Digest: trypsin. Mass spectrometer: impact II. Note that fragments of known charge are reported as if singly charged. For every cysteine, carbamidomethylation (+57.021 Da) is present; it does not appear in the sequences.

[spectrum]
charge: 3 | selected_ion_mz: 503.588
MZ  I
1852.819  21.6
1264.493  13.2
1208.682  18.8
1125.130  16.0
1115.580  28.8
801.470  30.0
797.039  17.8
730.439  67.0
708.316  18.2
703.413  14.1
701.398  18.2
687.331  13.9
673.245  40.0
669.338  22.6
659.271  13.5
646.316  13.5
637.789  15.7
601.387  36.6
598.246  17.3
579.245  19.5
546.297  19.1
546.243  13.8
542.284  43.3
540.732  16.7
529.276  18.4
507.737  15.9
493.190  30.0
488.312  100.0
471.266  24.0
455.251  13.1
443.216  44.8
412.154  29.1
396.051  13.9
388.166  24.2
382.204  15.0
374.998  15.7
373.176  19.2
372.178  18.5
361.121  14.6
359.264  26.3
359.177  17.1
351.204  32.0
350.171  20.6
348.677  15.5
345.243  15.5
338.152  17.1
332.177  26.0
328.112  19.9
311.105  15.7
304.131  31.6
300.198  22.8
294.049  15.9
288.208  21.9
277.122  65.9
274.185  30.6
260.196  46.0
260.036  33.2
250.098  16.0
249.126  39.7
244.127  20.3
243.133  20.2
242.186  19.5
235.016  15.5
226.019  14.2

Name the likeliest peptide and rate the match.
FETDSQAEIEVIK - 99%

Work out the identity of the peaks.
y4 at 488.312; y6 at 730.439; b2 at 277.122; y2 at 260.196; a2 at 249.126; y5 at 601.387; b4 at 493.190; y7 at 801.470; y3 at 359.264; a3 at 350.171; y2-H2O at 242.186; int. EIE at 372.178

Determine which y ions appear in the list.
y2, y3, y4, y5, y6 and y7.

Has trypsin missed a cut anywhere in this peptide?
Count: 0.